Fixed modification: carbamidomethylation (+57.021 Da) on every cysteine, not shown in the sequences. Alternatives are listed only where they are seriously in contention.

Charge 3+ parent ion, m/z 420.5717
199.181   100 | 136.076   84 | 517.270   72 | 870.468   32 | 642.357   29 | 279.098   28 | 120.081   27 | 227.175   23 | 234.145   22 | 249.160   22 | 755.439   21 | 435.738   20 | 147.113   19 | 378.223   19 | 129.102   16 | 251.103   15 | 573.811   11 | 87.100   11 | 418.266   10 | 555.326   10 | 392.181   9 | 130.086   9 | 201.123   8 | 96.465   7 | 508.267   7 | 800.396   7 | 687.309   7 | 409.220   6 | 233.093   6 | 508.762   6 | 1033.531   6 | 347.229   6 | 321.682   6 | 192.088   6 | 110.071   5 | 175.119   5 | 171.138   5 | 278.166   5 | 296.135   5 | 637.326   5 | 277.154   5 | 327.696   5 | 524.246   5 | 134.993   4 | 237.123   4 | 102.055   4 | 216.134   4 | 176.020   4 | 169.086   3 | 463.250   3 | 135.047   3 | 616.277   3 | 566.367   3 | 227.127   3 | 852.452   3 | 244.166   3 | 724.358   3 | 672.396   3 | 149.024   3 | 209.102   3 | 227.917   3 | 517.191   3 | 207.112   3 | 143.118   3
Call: LLYDLSHAISK
ID confidence: very high
PTMs: none | Molecular formula: C58H94N14O17 | Calculated mass: 1258.6921 Da | Precursor mass error: +0.9 ppm | Explained intensity: 80% | Backbone bonds with an ion: 10 of 10 | Organism: Pristionchus pacificus | Residues the ladder does not order: none
Identified fragments:
ion	m/z
imm(H)	110.071
y1-H2O	129.102
y1-NH3	130.086
imm(Y)	136.076
y1	147.113
a2	199.181
y4-NH3++	201.123
int(HA)	209.102
y2-H2O	216.134
b2	227.175
y2	234.145
int(LY-CO)	249.160
int(YD-CO)	251.103
int(LY)	277.154
y5++	278.166
int(YD)	279.098
int(SHA)	296.135
y6++	321.682
y3	347.229
y7++	378.223
int(LYD)	392.181
int(LSHA)	409.220
y4	418.266
y8++	435.738
y9-H2O++	508.267
y9++	517.270
y5	555.326
y10++	573.811
y6	642.357
y7	755.439
y8-H2O	852.452
y8	870.468
y9	1033.531

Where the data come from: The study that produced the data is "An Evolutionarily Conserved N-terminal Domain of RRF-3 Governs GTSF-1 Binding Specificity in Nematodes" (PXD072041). Species listed for the study: Caenorhabditis briggsae and Pristionchus pacificus. Sample conditions: material: whole animals (gravid adults); genotype: wild type; treatment: IgG control (rabbit IgG); time: adult; extract: immunoprecipitation. Protease: trypsin. Precursors were fragmented using HCD; instrument: Q Exactive Plus.